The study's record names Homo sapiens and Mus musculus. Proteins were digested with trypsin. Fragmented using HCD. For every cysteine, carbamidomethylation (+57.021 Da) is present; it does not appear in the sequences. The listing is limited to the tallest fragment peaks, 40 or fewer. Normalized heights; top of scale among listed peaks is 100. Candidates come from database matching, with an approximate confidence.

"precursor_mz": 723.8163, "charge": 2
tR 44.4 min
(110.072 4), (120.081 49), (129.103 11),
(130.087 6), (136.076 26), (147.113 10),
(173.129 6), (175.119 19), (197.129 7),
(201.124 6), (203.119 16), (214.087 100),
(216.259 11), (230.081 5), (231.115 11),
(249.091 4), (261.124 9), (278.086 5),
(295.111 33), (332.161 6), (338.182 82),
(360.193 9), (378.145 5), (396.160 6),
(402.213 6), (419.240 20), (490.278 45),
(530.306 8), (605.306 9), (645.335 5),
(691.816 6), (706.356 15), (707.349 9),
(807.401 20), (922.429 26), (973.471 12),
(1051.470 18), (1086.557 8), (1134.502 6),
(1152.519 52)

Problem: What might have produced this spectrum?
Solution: FM(ox)TEDTTDAPFR (prob. 99%)

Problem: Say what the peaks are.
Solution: 1152.519: y10 | 120.081: F immonium | 490.278: y4 | 295.111: b2 | 922.429: y8 | 807.401: y7 | 419.240: y3 | 175.119: y1 | 1051.470: y9 | 706.356: y6 | 231.115: b2-CH4SO | 605.306: y5 | 402.213: y3-NH3 | 396.160: b3 | 1134.502: y10-H2O | 691.816: parent-CH4SO++ | 332.161: b3-CH4SO | 378.145: b3-H2O | 249.091: internal-M(ox)T